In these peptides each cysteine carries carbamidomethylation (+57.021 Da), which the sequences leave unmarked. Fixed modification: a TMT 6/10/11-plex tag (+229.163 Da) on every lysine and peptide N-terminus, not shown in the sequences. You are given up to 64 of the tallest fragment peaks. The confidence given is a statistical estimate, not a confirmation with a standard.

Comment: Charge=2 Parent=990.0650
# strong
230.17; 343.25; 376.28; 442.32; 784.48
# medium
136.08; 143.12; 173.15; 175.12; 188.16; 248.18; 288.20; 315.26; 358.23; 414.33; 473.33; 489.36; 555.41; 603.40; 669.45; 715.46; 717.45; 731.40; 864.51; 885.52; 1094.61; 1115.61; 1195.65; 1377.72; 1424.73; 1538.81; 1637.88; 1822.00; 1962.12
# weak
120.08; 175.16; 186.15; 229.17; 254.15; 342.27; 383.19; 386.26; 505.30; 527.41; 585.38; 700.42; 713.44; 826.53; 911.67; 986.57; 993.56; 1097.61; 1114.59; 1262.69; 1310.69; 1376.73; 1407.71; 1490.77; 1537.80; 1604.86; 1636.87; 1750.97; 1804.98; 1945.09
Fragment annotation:
y1	376.28
y2	489.36
y3	603.40
y4	717.45
y5	864.51
y6	993.56
y7	1094.61
y8	1195.65
y9	1310.69
y10	1424.73
y11	1537.80
y12	1636.87
b1	343.25
b2	442.32
b3	555.41
b4	669.45
b5	784.48
b6	885.52
b7	986.57
b8	1115.61
b9	1262.69
b10	1376.73
b11	1490.77
y4-17	700.42
b8-18	1097.61
a1	315.26
a2	414.33
a3	527.41
F immonium	120.08
cleaved tag	230.17
Best candidate: LVLNDTTEFNNIK - very high, 99%
Theoretical neutral mass: 1978.1141 Da
Mass error: +0.7 ppm
Explained intensity: 73%
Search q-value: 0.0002
Measured neutral mass: 1978.115 Da

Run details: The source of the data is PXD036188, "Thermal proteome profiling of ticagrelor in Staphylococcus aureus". Organism of origin: Staphylococcus aureus. Conditions of this sample: tmt mix: ticagrelor doses and temperatures (2D thermal proteome profiling). The digest was prepared with trypsin. Spectra were acquired on Q Exactive.